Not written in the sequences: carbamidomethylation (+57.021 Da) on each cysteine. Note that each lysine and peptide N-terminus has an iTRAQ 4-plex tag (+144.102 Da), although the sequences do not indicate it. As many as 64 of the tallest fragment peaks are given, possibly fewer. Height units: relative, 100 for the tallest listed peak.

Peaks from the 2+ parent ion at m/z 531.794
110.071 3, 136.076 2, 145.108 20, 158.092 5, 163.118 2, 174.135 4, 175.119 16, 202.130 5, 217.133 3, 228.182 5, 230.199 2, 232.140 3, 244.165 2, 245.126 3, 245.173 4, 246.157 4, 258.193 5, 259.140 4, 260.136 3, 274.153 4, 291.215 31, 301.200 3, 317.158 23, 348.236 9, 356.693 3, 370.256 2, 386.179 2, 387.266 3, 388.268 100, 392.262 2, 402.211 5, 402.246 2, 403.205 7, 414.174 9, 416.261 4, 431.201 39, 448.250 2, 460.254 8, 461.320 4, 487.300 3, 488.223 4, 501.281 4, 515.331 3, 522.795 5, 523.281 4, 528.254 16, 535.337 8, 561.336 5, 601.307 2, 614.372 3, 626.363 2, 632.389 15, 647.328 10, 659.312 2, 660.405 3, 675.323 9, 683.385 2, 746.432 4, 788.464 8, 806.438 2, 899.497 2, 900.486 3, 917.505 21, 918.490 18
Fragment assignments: y2 = 388.268, b3 = 431.201, y1 = 291.215, b2 = 317.158, intact tag = 145.108, b4 = 528.254, y4 = 632.389, a5 = 647.328, b3-17 = 414.174, b5 = 675.323, y3 = 535.337, a3 = 403.205, parent-18^2 = 522.795, b1 = 202.130, y5 = 746.432, a1 = 174.135, parent-17^2 = 523.281, y2-18 = 370.256
Rank 1: GDNPFPK
Reliability: 99%
Other contenders: none
Modified residues: only the fixed ones; Bond coverage: 6 of 6; From protein: Aldo-keto reductase family 1 member A1 (Akr1a1, Q9JII6); Protein's organism: Mus musculus; Residues the ladder does not order: none

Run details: The sample was sourced from Mus musculus. Sample details: material: sperm; itraq mix: Cmtm4 knockout and wild type. The digesting enzyme was trypsin. The mass spectrometer was Q Exactive.